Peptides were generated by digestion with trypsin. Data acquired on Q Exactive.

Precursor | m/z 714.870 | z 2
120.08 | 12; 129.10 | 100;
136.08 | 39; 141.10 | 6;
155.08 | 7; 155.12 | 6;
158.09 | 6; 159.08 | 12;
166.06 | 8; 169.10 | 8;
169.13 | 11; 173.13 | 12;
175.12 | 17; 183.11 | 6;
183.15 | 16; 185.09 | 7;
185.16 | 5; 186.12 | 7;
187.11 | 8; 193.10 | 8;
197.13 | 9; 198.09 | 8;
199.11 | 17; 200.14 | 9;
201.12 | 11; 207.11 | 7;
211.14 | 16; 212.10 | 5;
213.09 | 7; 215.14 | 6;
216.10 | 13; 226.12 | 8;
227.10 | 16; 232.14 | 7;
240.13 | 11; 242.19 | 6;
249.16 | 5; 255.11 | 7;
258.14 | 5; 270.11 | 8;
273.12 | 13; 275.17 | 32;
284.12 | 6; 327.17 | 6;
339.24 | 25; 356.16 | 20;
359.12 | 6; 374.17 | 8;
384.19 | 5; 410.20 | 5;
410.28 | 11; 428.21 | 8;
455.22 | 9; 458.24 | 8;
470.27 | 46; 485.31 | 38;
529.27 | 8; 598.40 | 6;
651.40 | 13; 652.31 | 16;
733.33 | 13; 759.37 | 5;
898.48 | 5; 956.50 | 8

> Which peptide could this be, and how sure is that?
TGNTVGDADIPIKAG (confident)

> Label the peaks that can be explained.
ion	m/z
y(3)	275.17
y(5)	485.31
y(10)	956.50
b(2)	159.08
b(3)	273.12
b(4)	374.17
y(3)-NH3	258.14
b(3)-H2O	255.11
b(4)-H2O	356.16
b(5)-H2O	455.22

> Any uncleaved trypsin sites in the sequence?
1 found, after K13.

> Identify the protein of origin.
Pyruvate kinase (CC77DRAFT_60210, A0A177E495, Alternaria alternata), residues 113 to 127 (not unique: other genes encoding it, 1).

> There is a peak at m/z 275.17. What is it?
Ion: y(3). m/z: 275.17. Corresponds to the last 3 residues (KAG), charge 1+.

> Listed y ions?
y3, y5 and y10.